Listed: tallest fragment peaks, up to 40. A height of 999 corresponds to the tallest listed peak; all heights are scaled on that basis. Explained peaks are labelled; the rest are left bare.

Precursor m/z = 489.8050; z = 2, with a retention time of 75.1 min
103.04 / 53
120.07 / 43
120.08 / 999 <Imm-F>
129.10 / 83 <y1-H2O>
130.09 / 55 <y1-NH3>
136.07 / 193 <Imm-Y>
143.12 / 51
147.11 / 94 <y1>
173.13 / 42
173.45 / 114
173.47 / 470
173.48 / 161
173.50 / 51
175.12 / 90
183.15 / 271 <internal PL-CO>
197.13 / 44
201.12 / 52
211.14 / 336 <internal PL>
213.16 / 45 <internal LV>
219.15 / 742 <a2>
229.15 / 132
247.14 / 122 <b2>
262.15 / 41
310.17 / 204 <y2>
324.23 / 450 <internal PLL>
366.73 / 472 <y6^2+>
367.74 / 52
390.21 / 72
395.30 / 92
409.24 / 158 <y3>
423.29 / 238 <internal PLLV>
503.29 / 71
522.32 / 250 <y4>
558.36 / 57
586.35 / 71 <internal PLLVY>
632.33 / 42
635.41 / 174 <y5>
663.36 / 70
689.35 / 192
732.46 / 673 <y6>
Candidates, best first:
1) VFPLLVYK, 0.99
PTMs: none
Calculated monoisotopic mass: 977.5950 Da
Explained intensity: 74%
Cleavages seen: 6 of 7
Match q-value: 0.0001
Protein: Methyltransferase-like protein 7A (H4Q32_012273, A0ABQ8MLJ4)

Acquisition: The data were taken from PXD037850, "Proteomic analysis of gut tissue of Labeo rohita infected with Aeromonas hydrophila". Species of origin: Labeo rohita. Sample details: material: intestine tissue; treatment: vehicle (PBS injection); time: 48 hours post infection. The protease used was trypsin. Fragment spectra were generated by HCD and measured on Orbitrap Fusion.